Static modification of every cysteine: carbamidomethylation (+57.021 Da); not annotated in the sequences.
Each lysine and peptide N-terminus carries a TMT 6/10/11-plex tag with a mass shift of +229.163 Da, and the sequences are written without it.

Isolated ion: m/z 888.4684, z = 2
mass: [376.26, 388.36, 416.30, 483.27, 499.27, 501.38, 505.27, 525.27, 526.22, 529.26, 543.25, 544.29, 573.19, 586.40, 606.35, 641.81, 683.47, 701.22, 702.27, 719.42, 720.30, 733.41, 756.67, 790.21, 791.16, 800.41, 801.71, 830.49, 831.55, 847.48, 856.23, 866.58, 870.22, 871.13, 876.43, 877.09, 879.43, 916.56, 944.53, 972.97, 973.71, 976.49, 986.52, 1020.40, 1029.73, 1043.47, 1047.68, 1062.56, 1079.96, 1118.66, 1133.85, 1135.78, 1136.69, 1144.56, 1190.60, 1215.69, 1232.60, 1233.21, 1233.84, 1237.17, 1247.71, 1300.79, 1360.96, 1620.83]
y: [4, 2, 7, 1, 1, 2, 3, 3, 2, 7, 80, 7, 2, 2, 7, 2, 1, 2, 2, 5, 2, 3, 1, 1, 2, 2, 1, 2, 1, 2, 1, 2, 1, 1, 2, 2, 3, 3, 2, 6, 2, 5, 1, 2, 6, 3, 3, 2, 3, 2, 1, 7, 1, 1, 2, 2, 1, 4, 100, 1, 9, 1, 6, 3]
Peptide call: WIGFGGEAADPTLGR
Reliability: high, 99%
Mods: only the fixed ones | Formula: C78[13C]4H123N20[15N]O23 | Matched intensity: 67% | Cleavages seen: 8 of 14 | Observed mass: 1774.922 Da | Order not shown by the fragments: G5-E7, P11-R15
Fragment matches: 543.25: y5+ | 800.41: y8+ | 1043.47: y11+ | 1247.71: y13+ | 416.30: b1+ | 529.26: b2+ | 586.40: b3+ | 733.41: b4+ | 976.49: b7+ | 1047.68: b8+ | 1118.66: b9+ | 1233.84: b10+ | 525.27: y5-H2O+ | 879.43: p-H2O++ | 544.29: y5+ isotope

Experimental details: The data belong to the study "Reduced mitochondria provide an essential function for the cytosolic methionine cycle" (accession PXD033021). The sample originates from Paratrimastix pyriformis. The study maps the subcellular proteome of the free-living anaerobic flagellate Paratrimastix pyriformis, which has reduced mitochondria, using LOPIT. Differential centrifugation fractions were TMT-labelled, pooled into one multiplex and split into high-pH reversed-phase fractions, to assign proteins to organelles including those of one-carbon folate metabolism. The sample: material: cells; tmt channels: differential centrifugation subcellular fractions (LOPIT). enzyme=trypsin. Spectra were acquired by CID fragmentation; the instrument was Orbitrap Fusion. Expect fragment mass errors of up to 0.5 m/z.